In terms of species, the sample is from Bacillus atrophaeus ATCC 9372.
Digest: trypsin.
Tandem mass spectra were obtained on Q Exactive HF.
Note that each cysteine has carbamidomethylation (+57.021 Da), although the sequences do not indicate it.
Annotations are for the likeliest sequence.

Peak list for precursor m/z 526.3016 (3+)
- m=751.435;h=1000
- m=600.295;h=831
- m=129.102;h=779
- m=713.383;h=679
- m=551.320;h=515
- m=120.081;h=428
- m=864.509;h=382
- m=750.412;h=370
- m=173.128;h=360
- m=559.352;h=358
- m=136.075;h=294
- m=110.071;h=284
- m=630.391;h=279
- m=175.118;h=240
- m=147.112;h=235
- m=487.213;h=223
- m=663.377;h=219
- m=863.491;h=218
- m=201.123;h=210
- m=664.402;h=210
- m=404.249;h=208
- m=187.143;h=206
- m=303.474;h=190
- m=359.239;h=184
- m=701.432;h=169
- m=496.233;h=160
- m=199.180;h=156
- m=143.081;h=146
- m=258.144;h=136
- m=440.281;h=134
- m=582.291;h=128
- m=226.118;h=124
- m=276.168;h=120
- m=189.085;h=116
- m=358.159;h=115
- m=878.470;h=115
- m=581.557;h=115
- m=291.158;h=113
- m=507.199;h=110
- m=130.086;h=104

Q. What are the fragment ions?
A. 751.435 (y6) | 600.295 (b5) | 129.102 (y1-H2O) | 713.383 (b6) | 551.320 (y4) | 120.081 (Imm-F) | 864.509 (y7) | 173.128 (int(IS-CO)) | 147.112 (y1) | 487.213 (b4) | 201.123 (int(IS)) | 664.402 (y5) | 404.249 (y3) | 258.144 (y2-H2O) | 582.291 (b5-H2O) | 226.118 (b2-NH3) | 276.168 (int(FK)) | 358.159 (int(EDI)) | 130.086 (y1-NH3)

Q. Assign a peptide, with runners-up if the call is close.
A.
1. NKEDILISLFKEK (99%)

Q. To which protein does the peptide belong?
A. Fatty acid metabolism regulator protein (BATR1942_12035, A0ABM5LZY3), residues 49 to 61.

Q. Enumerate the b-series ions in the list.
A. b4, b5 and b6.